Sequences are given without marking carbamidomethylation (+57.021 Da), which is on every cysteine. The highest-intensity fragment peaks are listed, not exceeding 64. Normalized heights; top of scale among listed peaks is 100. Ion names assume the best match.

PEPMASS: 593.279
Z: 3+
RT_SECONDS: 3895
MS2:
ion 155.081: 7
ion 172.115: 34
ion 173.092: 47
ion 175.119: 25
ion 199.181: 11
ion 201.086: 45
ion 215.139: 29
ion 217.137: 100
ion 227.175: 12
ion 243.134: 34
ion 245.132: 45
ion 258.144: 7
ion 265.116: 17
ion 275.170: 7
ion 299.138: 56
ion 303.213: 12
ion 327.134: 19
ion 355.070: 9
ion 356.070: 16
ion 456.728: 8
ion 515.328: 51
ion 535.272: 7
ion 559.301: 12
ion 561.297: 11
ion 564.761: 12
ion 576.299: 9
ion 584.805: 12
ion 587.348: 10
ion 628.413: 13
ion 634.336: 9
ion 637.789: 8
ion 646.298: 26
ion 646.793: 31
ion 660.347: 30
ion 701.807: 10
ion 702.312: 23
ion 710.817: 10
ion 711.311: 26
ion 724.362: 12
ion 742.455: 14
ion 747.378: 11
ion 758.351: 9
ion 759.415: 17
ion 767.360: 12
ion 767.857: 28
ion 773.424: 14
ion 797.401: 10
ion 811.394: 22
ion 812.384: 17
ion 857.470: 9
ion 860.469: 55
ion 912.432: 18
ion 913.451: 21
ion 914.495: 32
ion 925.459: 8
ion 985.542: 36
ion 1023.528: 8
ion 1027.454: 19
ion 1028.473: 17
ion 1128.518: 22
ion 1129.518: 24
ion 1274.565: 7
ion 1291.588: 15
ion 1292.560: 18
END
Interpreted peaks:
m/z 217.137: a2
m/z 245.132: b2
m/z 646.793: y10++ 13C
m/z 646.298: y10++
m/z 175.119: y1
m/z 1129.518: y9 13C
m/z 702.312: y11-NH3++
m/z 1128.518: y9
m/z 811.394: y6
m/z 1027.454: y8
m/z 912.432: y7
m/z 1291.588: y10
m/z 564.761: y9++
m/z 767.360: y12++
m/z 303.213: y2
m/z 724.362: y5
m/z 561.297: y4
m/z 710.817: y11++
m/z 701.807: y11-H2O++
m/z 758.351: y12-H2O++
m/z 456.728: y7++
m/z 637.789: y10-NH3++
m/z 1274.565: y10-NH3
ID: MLLEYTDTSYEEKR
Reliability: confident
Modified residues: none | Molecular formula: C77H120N18O28S | Calculated monoisotopic mass: 1776.8240 Da | Intensity explained: 36% | Bonds covered: 11 of 13 | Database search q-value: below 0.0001 | Neutral mass: 1776.815 Da | Residues the ladder does not order: M1-L2
Probably mixed in: AEAGDNLGALVR, charge 2, m/z 593.31; its peaks: b2 201.086, y5 515.328, y6 628.413, y7 742.455, y10 985.542

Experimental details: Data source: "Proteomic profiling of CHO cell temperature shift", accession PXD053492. Sample species: Cricetulus griseus. Cells were lysed in RIPA buffer with sonication, then digested with trypsin by semi-automated SP3. Peptides were separated by nano C18 reversed-phase LC with a 150 min gradient and analysed by Orbitrap DDA (top 20 HCD) in positive mode. Conditions of this sample: strain: CHO-K1 (monoclonal antibody producing); material: cells; medium: SFM-II; treatment: temperature shift to 31 °C. Protease: trypsin. Precursors were fragmented using HCD; instrument: Orbitrap Eclipse.